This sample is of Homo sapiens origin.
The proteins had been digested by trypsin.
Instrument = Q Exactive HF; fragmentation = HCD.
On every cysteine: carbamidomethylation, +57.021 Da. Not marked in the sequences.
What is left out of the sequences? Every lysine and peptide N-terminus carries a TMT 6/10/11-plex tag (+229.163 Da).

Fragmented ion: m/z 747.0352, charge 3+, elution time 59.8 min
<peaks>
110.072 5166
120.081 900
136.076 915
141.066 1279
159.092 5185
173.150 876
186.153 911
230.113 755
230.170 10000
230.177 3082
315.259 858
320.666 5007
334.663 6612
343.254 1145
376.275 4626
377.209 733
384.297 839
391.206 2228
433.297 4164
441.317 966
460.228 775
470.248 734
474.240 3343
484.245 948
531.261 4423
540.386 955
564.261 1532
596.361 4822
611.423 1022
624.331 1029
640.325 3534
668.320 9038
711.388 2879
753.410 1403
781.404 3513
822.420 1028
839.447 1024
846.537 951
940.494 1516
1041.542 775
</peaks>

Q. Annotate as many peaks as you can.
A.
m/z 376.275: y1 +K
m/z 433.297: y2 +G
m/z 596.361: y3 +Y
m/z 711.388: y4 +D
m/z 839.447: y5 +Q
m/z 940.494: y6 +T
m/z 1041.542: y7 +T
m/z 474.240: b2 +ED
m/z 531.261: b3 +G
m/z 668.320: b4 +H
m/z 334.663: b4++
m/z 781.404: b5 +L
m/z 391.206: b5++
m/z 484.245: b6++ +W
m/z 564.261: b7++ +C
m/z 822.420: y5-NH3
m/z 640.325: a4
m/z 753.410: a5
m/z 230.113: int. TQ
m/z 110.072: immonium H
m/z 136.076: immonium Y
m/z 159.092: immonium W
m/z 230.170: whole tag

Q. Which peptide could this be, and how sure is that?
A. EDGHLWCATTQDYGK, 99%

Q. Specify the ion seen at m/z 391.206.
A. m/z 391.206 is identified as b5++, representing the first 5 residues (EDGHL), charge 2+.

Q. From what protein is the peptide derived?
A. C-type mannose receptor 2 (MRC2, Q9UBG0), residues 207 to 221.

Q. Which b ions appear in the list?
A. b2, b3, b4, b5, b6 and b7.